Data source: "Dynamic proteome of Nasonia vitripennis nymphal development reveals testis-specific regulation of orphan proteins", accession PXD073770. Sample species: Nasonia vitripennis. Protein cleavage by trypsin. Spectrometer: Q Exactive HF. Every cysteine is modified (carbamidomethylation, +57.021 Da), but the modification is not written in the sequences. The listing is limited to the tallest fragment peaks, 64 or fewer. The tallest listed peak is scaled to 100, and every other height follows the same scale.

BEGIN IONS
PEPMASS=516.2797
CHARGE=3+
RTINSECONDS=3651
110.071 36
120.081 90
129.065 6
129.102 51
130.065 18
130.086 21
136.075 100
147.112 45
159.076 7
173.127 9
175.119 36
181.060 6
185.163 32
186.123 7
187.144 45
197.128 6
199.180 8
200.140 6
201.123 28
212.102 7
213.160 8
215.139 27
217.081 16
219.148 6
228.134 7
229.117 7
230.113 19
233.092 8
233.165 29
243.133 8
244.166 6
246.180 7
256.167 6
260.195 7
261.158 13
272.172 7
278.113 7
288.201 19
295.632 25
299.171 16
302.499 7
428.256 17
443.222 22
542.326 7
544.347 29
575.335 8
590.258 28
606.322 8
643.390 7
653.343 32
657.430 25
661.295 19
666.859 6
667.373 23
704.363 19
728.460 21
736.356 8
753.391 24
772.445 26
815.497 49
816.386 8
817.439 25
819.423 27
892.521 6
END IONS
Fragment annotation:
  129.102 y1-H2O
  130.086 y1-NH3
  147.112 y1
  212.102 b2-H2O
  230.113 b2
  246.180 y2
  256.167 internal AIA
  299.171 internal IAN
  443.222 b4
  544.347 y5
  590.258 b5
  657.430 y6
  661.295 b6
  728.460 y7
  815.497 y8
Plausible peptides:
  TQNVM[Oxidation]AASAIANIVK, very high
Modified residues: oxidation on M5; Explained intensity: 29%; Bonds covered: 10 of 14; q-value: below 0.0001; Source protein: T-complex protein 1 subunit alpha (100115577, A0A7M7G490); Protein positions: 22-36; Species: Nasonia vitripennis; Precursor neutral mass: 1545.817 Da